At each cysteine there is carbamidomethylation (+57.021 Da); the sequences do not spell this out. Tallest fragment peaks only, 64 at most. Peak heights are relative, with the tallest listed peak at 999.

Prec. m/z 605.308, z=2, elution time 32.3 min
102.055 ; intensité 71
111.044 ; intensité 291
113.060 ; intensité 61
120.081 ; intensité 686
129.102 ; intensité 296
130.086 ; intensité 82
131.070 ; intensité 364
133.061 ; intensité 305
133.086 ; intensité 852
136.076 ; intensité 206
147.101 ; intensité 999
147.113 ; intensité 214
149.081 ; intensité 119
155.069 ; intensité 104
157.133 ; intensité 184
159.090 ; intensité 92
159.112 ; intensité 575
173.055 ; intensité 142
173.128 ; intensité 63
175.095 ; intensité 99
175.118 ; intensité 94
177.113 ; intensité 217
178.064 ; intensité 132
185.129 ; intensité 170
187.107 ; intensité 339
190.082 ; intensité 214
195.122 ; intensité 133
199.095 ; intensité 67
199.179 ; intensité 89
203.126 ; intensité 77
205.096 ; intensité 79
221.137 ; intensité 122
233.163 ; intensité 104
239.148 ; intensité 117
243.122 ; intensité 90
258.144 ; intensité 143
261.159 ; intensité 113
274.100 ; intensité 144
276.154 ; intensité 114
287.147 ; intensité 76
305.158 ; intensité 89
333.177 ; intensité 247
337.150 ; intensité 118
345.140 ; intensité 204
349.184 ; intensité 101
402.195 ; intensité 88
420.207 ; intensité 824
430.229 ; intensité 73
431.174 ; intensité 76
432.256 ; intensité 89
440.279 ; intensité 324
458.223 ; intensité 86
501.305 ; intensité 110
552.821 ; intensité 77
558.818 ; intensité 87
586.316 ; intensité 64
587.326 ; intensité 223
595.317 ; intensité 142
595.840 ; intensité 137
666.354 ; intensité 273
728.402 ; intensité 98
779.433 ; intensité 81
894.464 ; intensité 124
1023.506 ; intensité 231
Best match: SVEDIAYSVAR
Chance of being right: 0.99
Formula: C52H84N14O19; Matched intensity: 19%; Precursor neutral mass: 1208.601 Da
Fragment ions:
- y(1), 175.12
- y(4), 432.26
- y(5), 595.32
- y(6), 666.35
- y(7), 779.43
- y(8), 894.46
- y(9), 1023.51
- b(2), 187.11
- b(4), 431.17
- a(2), 159.11
- immonium E, 102.06
- immonium Y, 136.08

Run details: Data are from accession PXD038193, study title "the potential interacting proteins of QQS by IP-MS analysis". Source organism: Arabidopsis thaliana. The sample: material: anthers; time: flower stage 12-15; genotype: QQS overexpression (35S:QQS-GFP); extract: anti-GFP immunoprecipitation. Digestion was done with trypsin. Instrument: LTQ; fragmentation: HCD.